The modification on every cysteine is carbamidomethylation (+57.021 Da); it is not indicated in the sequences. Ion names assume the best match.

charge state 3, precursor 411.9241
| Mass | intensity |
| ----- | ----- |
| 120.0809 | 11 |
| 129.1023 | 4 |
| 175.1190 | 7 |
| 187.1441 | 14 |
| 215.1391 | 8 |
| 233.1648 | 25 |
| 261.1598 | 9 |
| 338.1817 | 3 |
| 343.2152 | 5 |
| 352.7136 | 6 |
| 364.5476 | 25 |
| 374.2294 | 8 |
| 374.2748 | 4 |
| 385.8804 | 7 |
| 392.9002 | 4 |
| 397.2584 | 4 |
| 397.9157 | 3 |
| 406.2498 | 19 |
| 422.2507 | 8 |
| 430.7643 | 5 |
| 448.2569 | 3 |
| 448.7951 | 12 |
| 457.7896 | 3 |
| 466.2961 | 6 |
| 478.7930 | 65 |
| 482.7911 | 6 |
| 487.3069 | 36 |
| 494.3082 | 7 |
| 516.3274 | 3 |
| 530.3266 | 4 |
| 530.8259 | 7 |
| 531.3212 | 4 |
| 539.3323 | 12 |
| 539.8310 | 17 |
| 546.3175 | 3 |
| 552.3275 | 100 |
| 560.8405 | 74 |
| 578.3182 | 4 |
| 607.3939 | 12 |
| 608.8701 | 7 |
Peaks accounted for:
y_8-NH3²⁺ 552.33
y_8²⁺ 560.84
y_7-NH3²⁺ 478.79
y_7²⁺ 487.31
a_2 233.16
precursor-NH3³⁺ 406.25
b_7²⁺ 448.80
imm. F 120.08
b_2 261.16
y_8³⁺ 374.23
y_6-NH3²⁺ 422.25
y_1 175.12
y_5²⁺ 352.71
y_6²⁺ 430.76
b_8²⁺ 530.33
y_2 338.18
Leading candidate: IFIRPLRYR - 99%
Modifications: none; Formula: C59H96N18O11; Precursor error: -0.1 ppm; Matched intensity: 70%; Cleavages seen: 6 of 8; Measured neutral mass: 1232.750 Da; Residues the ladder does not order: P5-R7

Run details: Sample conditions: run type: standard. Fragmentation was done with HCD. Material: synthetic peptides.